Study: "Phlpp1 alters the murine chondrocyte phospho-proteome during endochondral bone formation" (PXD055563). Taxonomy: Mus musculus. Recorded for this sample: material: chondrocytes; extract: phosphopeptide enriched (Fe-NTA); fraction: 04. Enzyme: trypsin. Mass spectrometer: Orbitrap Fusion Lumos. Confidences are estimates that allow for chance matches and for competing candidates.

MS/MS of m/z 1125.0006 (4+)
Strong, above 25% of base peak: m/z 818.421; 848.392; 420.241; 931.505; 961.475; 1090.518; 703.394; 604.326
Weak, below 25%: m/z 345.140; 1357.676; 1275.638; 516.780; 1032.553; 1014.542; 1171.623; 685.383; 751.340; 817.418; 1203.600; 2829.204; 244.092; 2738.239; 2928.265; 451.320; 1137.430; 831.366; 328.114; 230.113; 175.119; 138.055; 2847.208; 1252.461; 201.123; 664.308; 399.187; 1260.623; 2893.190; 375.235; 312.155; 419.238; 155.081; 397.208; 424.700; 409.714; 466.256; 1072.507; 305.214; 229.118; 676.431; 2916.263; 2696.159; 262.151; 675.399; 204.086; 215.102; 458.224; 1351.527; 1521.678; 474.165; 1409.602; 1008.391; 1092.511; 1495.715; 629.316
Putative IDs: {"(tmtpro)-DPSVDITQDLVDESEEERFDDM(ox)SS(ph)PGLELPSC(cam)ELSR": "60%", "(tmtpro)-DPSVDITQDLVDESEEERFDDM(ox)S(ph)SPGLELPSC(cam)ELSR": "20%", "(tmtpro)-DPSVDITQDLVDES(ph)EEERFDDM(ox)SSPGLELPSC(cam)ELSR": "20%"}
Observed mass: 4495.973 Da
Peaks accounted for (first sequence): 175.12 [y1] | 262.15 [y2] | 375.24 [y3] | 664.31 [y5] | 751.34 [y6] | 848.39 [y7] | 424.70 [y7^2+] | 961.48 [y8] | 1090.52 [y9] | 1203.60 [y10] | 1260.62 [y11] | 1357.68 [y12] | 420.24 [b1] | 604.33 [b3] | 703.39 [b4] | 818.42 [b5] | 931.51 [b6] | 1032.55 [b7] | 1275.64 [b9] | 831.37 [y7-NH3] | 1072.51 [y9-H2O] | 685.38 [b4-H2O] | 1014.54 [b7-H2O] | 1521.68 [b24-H3PO4^2+] | 675.40 [a4] | 155.08 [internal PG] | 201.12 [internal LS] | 215.10 [internal VD] | 229.12 [internal DI] | 230.11 [internal TQ] | 244.09 [internal QD] | 345.14 [internal TQD] | 397.21 [internal PGLE] | 399.19 [internal PSVD] | 458.22 [internal DITQ] | 474.17 [internal PSC(cam)E] | 305.21 [intact tag]